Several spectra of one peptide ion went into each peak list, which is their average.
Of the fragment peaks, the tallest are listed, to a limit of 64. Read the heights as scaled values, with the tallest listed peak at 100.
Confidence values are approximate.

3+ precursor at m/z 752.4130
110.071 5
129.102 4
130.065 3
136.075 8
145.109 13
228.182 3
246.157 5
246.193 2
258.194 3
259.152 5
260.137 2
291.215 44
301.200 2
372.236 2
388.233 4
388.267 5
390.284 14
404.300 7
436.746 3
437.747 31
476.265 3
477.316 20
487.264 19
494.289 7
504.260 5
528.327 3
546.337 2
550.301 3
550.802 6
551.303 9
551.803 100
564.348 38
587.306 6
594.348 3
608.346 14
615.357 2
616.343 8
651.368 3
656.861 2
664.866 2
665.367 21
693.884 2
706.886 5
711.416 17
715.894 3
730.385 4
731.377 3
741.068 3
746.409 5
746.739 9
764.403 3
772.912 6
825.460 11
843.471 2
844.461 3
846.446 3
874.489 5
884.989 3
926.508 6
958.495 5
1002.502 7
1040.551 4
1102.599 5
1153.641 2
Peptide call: [iTRAQ4plex]-NIDK[iTRAQ4plex]DLDINTNFSSVK[iTRAQ4plex]
Estimated confidence: 99%
PTMs: an iTRAQ 4-plex tag on the N-terminus, an iTRAQ 4-plex tag on K4 and an iTRAQ 4-plex tag on K16
Chemical formula: C90[13C]9H163N24[15N]3O32
Calculated mass: 2254.2170 Da
Bond coverage: 14 of 15
Residues the ladder does not order: K4-D5
Interpreted peaks: 291.22: y(1), 390.28: y(2), 477.32: y(3), 564.35: y(4), 711.42: y(5), 825.46: y(6), 926.51: y(7), 1040.55: y(8), 1153.64: y(9), 884.99: y(13)++, 259.15: b(1), 372.24: b(2), 487.26: b(3), 874.49: b(5), 437.75: b(5)++, 494.29: b(6)++, 1102.60: b(7), 551.80: b(7)++, 608.35: b(8)++, 665.37: b(9)++, 715.89: b(10)++, 772.91: b(11)++, 846.45: b(12)++, 546.34: y(4)-H2O, 706.89: b(10)-H2O++, 764.40: b(11)-NH3++, 746.41: precursor-H2O+++, 746.74: precursor-NH3+++, 388.23: int. DK[iTRAQ4plex], 616.34: int. IDK[iTRAQ4plex]D, 145.11: cleaved tag

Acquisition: The material is from Plasmodium falciparum. Fragmented by HCD.